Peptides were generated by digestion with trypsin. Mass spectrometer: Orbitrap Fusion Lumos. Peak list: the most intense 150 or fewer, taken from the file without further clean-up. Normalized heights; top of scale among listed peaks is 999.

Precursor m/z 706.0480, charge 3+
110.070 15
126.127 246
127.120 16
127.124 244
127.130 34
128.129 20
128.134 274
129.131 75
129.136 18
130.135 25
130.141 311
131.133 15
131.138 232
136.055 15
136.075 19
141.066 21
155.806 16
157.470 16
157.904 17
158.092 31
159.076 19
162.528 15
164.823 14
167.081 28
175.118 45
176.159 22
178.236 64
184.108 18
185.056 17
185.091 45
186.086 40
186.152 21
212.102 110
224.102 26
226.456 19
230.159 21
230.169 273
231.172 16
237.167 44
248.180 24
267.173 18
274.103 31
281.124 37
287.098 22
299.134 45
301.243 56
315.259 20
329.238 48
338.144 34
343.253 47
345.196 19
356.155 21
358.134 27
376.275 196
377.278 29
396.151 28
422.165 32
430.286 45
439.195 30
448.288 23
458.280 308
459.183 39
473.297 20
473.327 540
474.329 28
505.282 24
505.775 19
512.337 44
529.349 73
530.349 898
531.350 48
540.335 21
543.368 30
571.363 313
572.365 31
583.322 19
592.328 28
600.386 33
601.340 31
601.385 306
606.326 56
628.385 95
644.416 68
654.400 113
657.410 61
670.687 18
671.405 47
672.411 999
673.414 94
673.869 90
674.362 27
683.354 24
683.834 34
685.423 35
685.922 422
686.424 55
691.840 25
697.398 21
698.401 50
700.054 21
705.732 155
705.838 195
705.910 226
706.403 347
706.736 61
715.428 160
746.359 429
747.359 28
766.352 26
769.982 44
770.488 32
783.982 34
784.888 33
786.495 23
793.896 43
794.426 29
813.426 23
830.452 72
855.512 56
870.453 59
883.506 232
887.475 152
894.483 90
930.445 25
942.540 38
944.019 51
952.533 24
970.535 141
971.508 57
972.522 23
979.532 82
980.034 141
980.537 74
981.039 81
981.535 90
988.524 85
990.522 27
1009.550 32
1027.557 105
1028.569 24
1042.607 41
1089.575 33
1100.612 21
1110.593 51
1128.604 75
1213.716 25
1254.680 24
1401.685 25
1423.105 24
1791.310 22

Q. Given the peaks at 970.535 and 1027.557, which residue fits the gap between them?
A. With a residue mass of 57.021, glycine (G) matches the gap of 57.022.

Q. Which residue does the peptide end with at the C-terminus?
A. K, that is, lysine.

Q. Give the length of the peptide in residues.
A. 17 residues.

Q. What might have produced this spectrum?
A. [TMT6plex]-LDITPNSGTTGN[Deamidated]NAGPK[TMT6plex] (very strong, 99%)

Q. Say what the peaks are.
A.
reporter 126.13
reporter 127.12
reporter 127.12
reporter 127.13
reporter 128.13
reporter 128.13
reporter 129.13
reporter 129.14
reporter 130.14
reporter 130.14
reporter 131.13
reporter 131.14
int. GT-H2O 141.07
int. NA-CO 158.09
int. GT 159.08
int. PN-CO 184.11
int. NA 186.09
int. PN 212.10
whole tag 230.17
whole tag M+1 231.17
y2++ 237.17
int. TGN[Deamidated] 274.10
int. PNS-H2O 281.12
int. GN[Deamidated]N 287.10
int. PNS 299.13
a1 315.26
b1 343.25
int. PNSG 356.16
int. GN[Deamidated]NA 358.13
y1 376.28
y1 M+1 377.28
a2 430.29
b2 458.28
y2 473.33
y2 M+1 474.33
y3-H2O 512.34
y3 530.35
y3 M+1 531.35
a3 543.37
b3 571.36
b3 M+1 572.37
y4 601.39
a4 644.42
b4-H2O 654.40
b4 672.41
b4 M+1 673.41
y5-NH3 698.40
y5 715.43
y6-NH3 813.43
y6 830.45
a6 855.51
y7-NH3 870.45
b6 883.51
y7 887.48
a7 942.54
b7-H2O 952.53
b7 970.54
y8 988.52
b8-H2O 1009.55
b8 1027.56
b8 M+1 1028.57
y9 1089.58
a9 1100.61
b9-H2O 1110.59
b9 1128.60

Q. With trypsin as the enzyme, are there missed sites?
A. Zero missed sites.